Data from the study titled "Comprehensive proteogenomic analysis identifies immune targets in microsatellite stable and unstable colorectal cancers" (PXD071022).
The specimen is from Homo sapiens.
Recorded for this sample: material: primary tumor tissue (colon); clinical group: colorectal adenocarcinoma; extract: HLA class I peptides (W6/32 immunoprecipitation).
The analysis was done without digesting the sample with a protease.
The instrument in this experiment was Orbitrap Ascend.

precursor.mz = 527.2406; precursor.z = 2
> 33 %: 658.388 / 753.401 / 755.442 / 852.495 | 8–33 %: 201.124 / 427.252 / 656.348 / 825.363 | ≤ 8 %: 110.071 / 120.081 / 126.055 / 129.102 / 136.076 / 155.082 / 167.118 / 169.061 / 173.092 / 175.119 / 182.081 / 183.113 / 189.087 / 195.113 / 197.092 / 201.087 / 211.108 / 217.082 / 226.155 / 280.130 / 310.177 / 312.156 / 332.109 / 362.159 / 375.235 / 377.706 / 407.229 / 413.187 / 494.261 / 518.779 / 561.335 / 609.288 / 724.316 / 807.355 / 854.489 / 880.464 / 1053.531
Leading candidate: EVTDDSPKY
Estimated confidence: 99%
Other contenders: none close
Modified residues: none
Molecular formula: C45H68N10O19
From protein: Alanine--tRNA ligase, cytoplasmic (AARS1, P49588)
Protein positions: 479-487
Fragment assignments: 136.076 imm. Y; 182.081 y1; 201.124 a2; 211.108 b2-H2O; 310.177 y2; 312.156 b3-H2O; 407.229 y3; 413.187 y7++; 494.261 y4; 609.288 y5; 724.316 y6; 807.355 y7-H2O; 825.363 y7